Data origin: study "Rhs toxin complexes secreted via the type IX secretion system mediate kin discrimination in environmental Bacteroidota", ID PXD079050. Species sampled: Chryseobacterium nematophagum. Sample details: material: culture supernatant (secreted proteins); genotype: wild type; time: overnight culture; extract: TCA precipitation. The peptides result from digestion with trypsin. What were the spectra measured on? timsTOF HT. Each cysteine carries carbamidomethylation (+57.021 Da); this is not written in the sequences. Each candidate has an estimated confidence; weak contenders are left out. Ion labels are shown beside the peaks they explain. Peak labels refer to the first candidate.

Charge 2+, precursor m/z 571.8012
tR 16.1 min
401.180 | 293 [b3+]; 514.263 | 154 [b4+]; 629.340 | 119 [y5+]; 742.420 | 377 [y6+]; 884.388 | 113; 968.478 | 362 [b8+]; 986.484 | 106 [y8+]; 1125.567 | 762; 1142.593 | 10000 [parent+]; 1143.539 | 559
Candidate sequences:
1. REDLPKNDR (prob. 90%)
Elemental formula: C46H79N17O17
Calculated monoisotopic mass: 1141.5840 Da
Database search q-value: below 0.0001
Residues the ladder does not order: E2-D3, P5-D8